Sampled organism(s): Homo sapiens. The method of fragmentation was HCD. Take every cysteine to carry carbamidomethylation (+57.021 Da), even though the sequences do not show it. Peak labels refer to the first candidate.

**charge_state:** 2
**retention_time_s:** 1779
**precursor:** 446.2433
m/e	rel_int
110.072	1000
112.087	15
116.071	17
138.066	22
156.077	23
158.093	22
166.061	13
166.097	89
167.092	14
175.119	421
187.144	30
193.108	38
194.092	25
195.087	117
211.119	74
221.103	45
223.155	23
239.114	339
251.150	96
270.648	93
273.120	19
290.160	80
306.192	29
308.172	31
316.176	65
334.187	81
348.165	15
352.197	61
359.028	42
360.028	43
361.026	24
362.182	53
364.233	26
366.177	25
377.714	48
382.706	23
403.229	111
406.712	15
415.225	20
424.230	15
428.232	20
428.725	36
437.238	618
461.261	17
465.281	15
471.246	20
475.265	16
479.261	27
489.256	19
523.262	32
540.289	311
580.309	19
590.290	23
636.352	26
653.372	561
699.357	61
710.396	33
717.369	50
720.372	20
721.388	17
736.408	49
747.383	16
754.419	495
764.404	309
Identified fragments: {"175.119": "y1", "403.229": "y3", "540.289": "y4", "270.648": "y4++", "653.372": "y5", "754.419": "y6", "377.714": "y6++", "239.114": "b2", "352.197": "b3", "489.256": "b4", "717.369": "b6", "158.093": "y1-NH3", "273.120": "y2-NH3", "523.262": "y4-NH3", "636.352": "y5-NH3", "736.408": "y6-H2O", "221.103": "b2-H2O", "334.187": "b3-H2O", "471.246": "b4-H2O", "699.357": "b6-H2O", "211.119": "a2", "461.261": "a4", "437.238": "precursor-H2O++", "223.155": "internal LH-CO", "251.150": "internal LH", "364.233": "internal LHL", "366.177": "internal HLD", "465.281": "internal TLHL", "479.261": "internal LHLD", "110.072": "imm. H", "112.087": "imm. R-NH3"}
Proposed peptide: HTLHLDR
Match probability: 98%
Formula: C38H62N14O11
Calculated monoisotopic mass: 890.4722 Da
Precursor mass error: -0.2 ppm
Matched intensity: 78%
Observed mass: 890.472 Da
Order not fixed by the main ion series: L5-D6